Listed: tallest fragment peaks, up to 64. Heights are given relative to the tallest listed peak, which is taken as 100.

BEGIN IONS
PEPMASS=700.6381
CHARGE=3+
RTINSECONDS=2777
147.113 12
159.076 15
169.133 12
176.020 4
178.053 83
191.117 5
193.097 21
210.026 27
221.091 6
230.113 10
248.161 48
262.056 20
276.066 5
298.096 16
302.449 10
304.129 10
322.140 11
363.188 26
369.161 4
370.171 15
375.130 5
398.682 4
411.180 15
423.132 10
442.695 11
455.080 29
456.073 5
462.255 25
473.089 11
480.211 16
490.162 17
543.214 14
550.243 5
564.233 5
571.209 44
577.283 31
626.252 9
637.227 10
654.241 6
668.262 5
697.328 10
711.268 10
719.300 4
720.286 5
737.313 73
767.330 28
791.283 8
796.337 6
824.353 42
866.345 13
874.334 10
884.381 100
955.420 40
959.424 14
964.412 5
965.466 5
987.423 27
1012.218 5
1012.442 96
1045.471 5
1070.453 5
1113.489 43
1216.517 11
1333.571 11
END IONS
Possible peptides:
- LC[+57.0215]HC[+57.0215]PVGYTGAFC[+57.0215]DVDTK (confident)
Modified residues: carbamidomethylation on C2, carbamidomethylation on C4 and carbamidomethylation on C13; Formula: C89H134N24O29S3; Monoisotopic mass: 2098.8911 Da; Precursor error: +0.7 ppm; Explained intensity: 71%; Bonds covered: 15 of 17; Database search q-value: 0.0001; Neutral mass: 2098.892 Da; Stretches of unproven order: L1-H3
What each peak is: 147.113 -> y1+ | 159.076 -> TG internal | 193.097 -> GY-CO internal | 221.091 -> GY internal | 230.113 -> TGA internal | 248.161 -> y2+ | 276.066 -> C[+57.0215]D internal | 298.096 -> C[+57.0215]H internal | 304.129 -> GYT-H2O internal | 322.140 -> GYT internal | 363.188 -> y3+ | 369.161 -> y6++ | 375.130 -> C[+57.0215]DV internal | 411.180 -> b3+ | 423.132 -> FC[+57.0215]D internal | 442.695 -> y7++ | 462.255 -> y4+ | 490.162 -> C[+57.0215]DVD internal | 543.214 -> a4+ | 571.209 -> b4+ | 577.283 -> y5+ | 668.262 -> b5+ | 719.300 -> y6-H2O+ | 720.286 -> y6-NH3+ | 737.313 -> y6+ | 767.330 -> b6+ | 824.353 -> b7+ | 884.381 -> y7+ | 955.420 -> y8+ | 959.424 -> a8+ | 987.423 -> b8+ | 1012.442 -> y9+ | 1070.453 -> b9-H2O+ | 1113.489 -> y10+ | 1216.517 -> b11+ | 1333.571 -> y12+

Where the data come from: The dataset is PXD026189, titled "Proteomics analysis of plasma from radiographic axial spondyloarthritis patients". organism=Homo sapiens. The digesting enzyme was trypsin. Instrument for these spectra: Q Exactive HF.